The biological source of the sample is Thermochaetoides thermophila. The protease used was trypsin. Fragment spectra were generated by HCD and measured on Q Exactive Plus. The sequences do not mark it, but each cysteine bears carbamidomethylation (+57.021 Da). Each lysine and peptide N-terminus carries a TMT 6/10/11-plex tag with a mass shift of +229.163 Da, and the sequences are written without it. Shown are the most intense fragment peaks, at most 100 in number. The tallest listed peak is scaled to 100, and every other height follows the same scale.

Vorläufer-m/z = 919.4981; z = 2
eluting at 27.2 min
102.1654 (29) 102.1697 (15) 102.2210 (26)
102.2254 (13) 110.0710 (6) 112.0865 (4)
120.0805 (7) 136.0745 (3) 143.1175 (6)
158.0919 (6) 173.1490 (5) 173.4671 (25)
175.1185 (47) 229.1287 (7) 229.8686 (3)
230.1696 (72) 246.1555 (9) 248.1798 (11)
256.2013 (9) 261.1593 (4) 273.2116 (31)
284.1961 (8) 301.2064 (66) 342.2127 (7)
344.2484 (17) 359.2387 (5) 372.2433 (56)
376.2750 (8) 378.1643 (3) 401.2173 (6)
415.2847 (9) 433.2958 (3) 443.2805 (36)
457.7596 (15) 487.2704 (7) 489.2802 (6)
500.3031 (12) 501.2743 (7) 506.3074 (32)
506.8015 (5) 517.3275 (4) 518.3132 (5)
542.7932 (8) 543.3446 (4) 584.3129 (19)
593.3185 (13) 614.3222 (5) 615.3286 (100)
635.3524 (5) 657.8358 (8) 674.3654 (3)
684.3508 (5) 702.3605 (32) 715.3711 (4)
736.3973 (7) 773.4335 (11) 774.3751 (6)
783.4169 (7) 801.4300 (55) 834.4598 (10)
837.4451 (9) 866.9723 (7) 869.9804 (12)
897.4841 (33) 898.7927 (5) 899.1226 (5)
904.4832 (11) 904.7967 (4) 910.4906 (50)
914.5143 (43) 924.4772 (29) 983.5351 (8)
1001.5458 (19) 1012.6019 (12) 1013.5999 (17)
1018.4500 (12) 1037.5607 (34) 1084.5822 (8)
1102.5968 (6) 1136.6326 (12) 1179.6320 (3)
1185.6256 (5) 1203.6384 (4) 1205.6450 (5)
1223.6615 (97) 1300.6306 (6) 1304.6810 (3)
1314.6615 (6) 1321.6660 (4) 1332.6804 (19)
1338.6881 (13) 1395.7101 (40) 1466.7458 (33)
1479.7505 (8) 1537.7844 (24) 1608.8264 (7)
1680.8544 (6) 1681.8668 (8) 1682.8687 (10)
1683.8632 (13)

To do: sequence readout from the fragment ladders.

Precursor m/z 919.4981 at 2+ works out to 1836.982 Da neutral mass.

From a start of water plus a proton (19.018), the y ions read from the C-terminal end:
y1 175.1185: +156.1007 = R
y2 246.1555: +71.0370 = A
y3 359.2387: +113.0832 = L/I
y4 506.3074: +147.0687 = F
y5 635.3524: +129.0450 = E
y6 736.3973: +101.0449 = T
y7 837.4451: +101.0478 = T
y8 924.4772: +87.0321 = S
y9 1037.5607: +113.0835 = L/I
y10 1136.6326: +99.0719 = V
y11 1223.6615: +87.0289 = S
y12 1338.6881: +115.0266 = D
y13 1395.7101: +57.0220 = G
y14 1466.7458: +71.0357 = A
y15 1537.7844: +71.0386 = A
Step from the final y ion to the whole peptide (MH+): 300.20 = A with the terminal +229.16

For the b series, read from the N-terminus and start from a proton (1.007):
b1 301.2064: +300.1991 = A with the terminal +229.16
b2 372.2433: +71.0369 = A
b3 443.2805: +71.0372 = A
b4 500.3031: +57.0226 = G
b5 615.3286: +115.0255 = D
b6 702.3605: +87.0319 = S
b7 801.4300: +99.0695 = V
b8 914.5143: +113.0843 = L/I
b9 1001.5458: +87.0315 = S
b10 1102.5968: +101.0510 = T
b11 1203.6384: +101.0416 = T
b12 1332.6804: +129.0420 = E
b13 1479.7505: +147.0701 = F
Gap between the last b ion and the whole peptide (MH+, less water): 340.23 = a gap (residues unknown)

It matches AAAGDSVLSTTEFLAR, which is 1836.978 Da by calculation. These steps cannot tell L from I.

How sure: 99%
Fragment assignments: 615.3286 = b5, 1223.6615 = y11, 230.1696 = whole tag, 301.2064 = b1, 372.2433 = b2, 801.4300 = b7, 910.4906 = parent-H2O++, 175.1185 = y1, 914.5143 = b8, 1395.7101 = y13, 443.2805 = b3, 1037.5607 = y9, 1466.7458 = y14, 702.3605 = b6, 506.3074 = y4, 273.2116 = a1, 924.4772 = y8, 1537.7844 = y15, 1332.6804 = b12, 1001.5458 = b9, 344.2484 = a2, 1338.6881 = y12, 500.3031 = b4, 1136.6326 = y10, 773.4335 = a7, 415.2847 = a3, 837.4451 = y7, 246.1555 = y2, 1479.7505 = b13, 983.5351 = b9-H2O, 1084.5822 = b10-H2O, 342.2127 = y3-NH3, 783.4169 = b7-H2O, 229.1287 = y2-NH3, 736.3973 = y6, 120.0805 = imm(F), 158.0919 = y1-NH3, 1314.6615 = b12-H2O, 1102.5968 = b10, 489.2802 = y4-NH3, 635.3524 = y5, 1205.6450 = y11-H2O, 359.2387 = y3, 684.3508 = b6-H2O, 1185.6256 = b11-H2O, 1203.6384 = b11, 1321.6660 = y12-NH3, 261.1593 = int. FL, 112.0865 = imm(R-NH3), 674.3654 = a6, 378.1643 = int. TEF, 1304.6810 = a12